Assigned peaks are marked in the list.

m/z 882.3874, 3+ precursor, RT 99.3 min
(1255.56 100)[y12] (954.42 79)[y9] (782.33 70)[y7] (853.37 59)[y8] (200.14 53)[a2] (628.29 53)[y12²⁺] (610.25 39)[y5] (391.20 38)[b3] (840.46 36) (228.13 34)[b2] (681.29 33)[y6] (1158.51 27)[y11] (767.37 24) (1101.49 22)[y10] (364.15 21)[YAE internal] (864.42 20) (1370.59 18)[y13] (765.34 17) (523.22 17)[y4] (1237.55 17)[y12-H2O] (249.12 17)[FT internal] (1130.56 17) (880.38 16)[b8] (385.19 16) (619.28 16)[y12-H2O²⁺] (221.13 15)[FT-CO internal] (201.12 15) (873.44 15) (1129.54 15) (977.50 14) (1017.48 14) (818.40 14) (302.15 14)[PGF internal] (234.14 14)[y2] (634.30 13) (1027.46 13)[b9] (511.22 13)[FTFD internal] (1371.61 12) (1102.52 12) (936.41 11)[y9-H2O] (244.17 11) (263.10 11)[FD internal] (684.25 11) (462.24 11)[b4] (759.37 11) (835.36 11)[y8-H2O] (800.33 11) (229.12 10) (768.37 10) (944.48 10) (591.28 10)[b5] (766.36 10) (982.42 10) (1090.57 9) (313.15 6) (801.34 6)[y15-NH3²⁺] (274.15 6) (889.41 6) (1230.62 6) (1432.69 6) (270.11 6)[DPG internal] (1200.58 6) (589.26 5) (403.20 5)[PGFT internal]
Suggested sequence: NLYAETGMFTFDPGFTATASC(+57.02)ESK
Estimated confidence: near certain
Alternatives: n/a
Elemental formula: C116H169N27O40S2
Precursor error: -2.2 ppm
Cleavages seen: 17 of 23
Neutral mass: 2644.140 Da
Order taken from the database: N1-L2, T6-M8, T10-F11, C21-E22, S23-K24

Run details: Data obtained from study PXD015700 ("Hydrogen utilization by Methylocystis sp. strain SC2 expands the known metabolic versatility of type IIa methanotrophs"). Organism of origin: Methylocystis hydrogenophila. Experimental condition: strain: SC2; material: cells. Protein digestion was performed with trypsin. Mass spectrometer: Q Exactive.